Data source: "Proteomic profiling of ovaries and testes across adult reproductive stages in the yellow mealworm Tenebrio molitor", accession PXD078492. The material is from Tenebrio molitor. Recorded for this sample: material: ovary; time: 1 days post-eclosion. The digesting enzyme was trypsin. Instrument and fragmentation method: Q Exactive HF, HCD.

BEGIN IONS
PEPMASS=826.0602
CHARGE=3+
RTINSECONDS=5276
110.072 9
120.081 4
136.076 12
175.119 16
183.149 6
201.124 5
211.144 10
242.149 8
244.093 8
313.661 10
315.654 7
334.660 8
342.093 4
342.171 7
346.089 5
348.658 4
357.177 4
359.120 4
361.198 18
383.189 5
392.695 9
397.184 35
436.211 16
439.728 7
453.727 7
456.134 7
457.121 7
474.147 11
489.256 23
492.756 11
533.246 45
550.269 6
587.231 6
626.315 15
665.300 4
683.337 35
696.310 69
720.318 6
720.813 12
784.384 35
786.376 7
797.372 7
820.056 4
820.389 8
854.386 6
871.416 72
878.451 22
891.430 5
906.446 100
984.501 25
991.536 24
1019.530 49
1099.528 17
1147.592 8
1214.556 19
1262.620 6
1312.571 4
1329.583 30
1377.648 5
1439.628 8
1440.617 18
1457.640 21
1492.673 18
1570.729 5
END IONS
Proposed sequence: FRNDYPLIQDDDLSTGHQWR [0.99]
Mods: none | Molecular formula: C109H158N32O35 | Precursor error: +0.8 ppm | Intensity explained: 93% | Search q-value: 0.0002 | Protein's organism: Tenebrio molitor | Residues whose order the peaks leave open: F1-D4
Labelled peaks: 906.446 b7, 871.416 y7, 696.310 b5, 1019.530 b8, 533.246 b4, 683.337 y5, 784.384 y6, 397.184 b6²⁺, 1329.583 y11, 984.501 y8, 991.536 a8, 489.256 y3, 878.451 a7, 1457.640 y12, 1214.556 y10, 361.198 y2, 1492.673 b12, 1440.617 y12-NH3, 1099.528 y9, 175.119 y1, 436.211 y7²⁺, 626.315 y4, 136.076 imm(Y), 720.813 y12-NH3²⁺, 492.756 y8²⁺, 474.147 internal QDDD, 313.661 y4²⁺, 211.144 internal PL, 110.072 imm(H), 392.695 y6²⁺, 1147.592 b9, 820.389 precursor-NH3³⁺, 242.149 internal IQ, 244.093 internal QD, 1439.628 y12-H2O, 453.727 b7²⁺, 342.171 y5²⁺, 1262.620 b10, 720.318 y12-H2O²⁺, 550.269 y9²⁺, 183.149 internal PL-CO, 854.386 y7-NH3, 346.089 internal DDD, 1377.648 b11, 1570.729 y13, 201.124 internal LS, 348.658 b5²⁺, 820.056 precursor-H2O³⁺, 120.081 imm(F), 357.177 internal IQD, 665.300 y11²⁺, 359.120 internal QDD